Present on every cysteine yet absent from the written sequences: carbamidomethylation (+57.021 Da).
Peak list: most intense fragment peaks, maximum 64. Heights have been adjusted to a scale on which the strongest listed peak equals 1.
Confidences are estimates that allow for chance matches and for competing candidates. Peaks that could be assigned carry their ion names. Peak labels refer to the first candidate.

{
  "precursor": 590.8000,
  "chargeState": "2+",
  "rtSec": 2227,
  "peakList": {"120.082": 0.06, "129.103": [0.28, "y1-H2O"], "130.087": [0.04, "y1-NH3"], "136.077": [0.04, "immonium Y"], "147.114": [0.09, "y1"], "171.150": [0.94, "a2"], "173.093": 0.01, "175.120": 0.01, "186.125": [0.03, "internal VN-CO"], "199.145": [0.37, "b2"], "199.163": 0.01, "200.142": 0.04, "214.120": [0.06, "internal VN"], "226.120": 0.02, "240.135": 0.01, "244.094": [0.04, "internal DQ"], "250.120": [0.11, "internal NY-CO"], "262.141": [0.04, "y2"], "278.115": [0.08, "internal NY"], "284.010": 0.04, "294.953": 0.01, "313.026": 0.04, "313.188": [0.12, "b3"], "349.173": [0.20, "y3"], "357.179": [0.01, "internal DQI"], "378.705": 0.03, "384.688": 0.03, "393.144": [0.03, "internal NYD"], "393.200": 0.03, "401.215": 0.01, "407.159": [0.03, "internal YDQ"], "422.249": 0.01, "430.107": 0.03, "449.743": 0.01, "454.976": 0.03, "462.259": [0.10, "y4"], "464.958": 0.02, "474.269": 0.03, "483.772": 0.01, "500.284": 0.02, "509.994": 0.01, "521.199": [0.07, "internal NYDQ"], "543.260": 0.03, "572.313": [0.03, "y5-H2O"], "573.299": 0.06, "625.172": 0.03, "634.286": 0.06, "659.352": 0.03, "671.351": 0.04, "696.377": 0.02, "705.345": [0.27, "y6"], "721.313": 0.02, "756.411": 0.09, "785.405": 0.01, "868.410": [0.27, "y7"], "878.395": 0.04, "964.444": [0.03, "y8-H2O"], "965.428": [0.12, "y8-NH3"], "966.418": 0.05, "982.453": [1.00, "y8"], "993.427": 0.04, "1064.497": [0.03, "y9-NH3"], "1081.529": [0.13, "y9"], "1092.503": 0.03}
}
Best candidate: VVNYDQISDK
Chance of being right: 99%
Next best: none
Modifications: none; Monoisotopic mass: 1179.5772 Da; Explained intensity: 81%; Bonds covered: 8 of 9; Organism: Homo sapiens; Measured neutral mass: 1179.585 Da

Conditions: Biological source: Homo sapiens. The data were collected using HCD fragmentation.